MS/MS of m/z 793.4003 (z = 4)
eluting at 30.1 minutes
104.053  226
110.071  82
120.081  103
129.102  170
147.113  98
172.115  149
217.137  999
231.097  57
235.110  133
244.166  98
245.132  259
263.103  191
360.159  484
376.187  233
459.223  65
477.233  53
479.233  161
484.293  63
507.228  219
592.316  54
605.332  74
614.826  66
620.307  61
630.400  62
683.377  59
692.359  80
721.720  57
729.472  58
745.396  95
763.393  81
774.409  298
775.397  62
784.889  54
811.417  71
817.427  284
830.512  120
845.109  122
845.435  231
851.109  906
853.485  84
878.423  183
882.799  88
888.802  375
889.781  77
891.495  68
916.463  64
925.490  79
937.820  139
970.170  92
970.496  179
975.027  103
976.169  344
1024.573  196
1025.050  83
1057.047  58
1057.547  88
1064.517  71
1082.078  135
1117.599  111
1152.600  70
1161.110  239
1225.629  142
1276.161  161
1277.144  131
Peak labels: immonium M 104.053 | immonium H 110.071 | immonium F 120.081 | y1-H2O 129.102 | y1 147.113 | a2 217.137 | internal-TE 231.097 | internal-DF-CO 235.110 | b2 245.132 | internal-DF 263.103 | b3 360.159 | internal-IDF 376.187 | internal-DFLT 477.233 | a4 479.233 | y9²⁺ 484.293 | b4 507.228 | a5 592.316 | y12²⁺ 605.332 | b5 620.307 | y6 630.400 | y21³⁺ 683.377 | y22³⁺ 721.720 | y7 729.472 | y23³⁺ 745.396 | y24³⁺ 774.409 | y25³⁺ 817.427 | y8 830.512 | y26³⁺ 851.109 | y27³⁺ 888.802 | y19²⁺ 925.490 | y28³⁺ 937.820 | y20²⁺ 975.027 | y29³⁺ 976.169 | y10 1024.573 | p³⁺ 1057.547 | y22²⁺ 1082.078 | y23²⁺ 1117.599 | y24-NH3²⁺ 1152.600 | y24²⁺ 1161.110 | y25²⁺ 1225.629 | y26²⁺ 1276.161
Potential peptides:
1. MIDFLTESADVVARGQGGNNAGHTVIANGKK - very likely
Formula: C134H220N42O45S | Calculated mass: 3169.5938 Da | Cleavages seen: 18 of 30 | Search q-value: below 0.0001 | Protein: Adenylosuccinate synthetase (purA, B2UPQ6) | Protein positions: 18-48 | Order not shown by the fragments: M1-I2, A13-N19, N20-A21, I26-K30

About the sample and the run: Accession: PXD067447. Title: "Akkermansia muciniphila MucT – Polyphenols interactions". Sample organism: Akkermansia muciniphila ATCC BAA-835. Proteolytic enzyme: trypsin. Spectra from Orbitrap Exploris 480, fragmentation method HCD.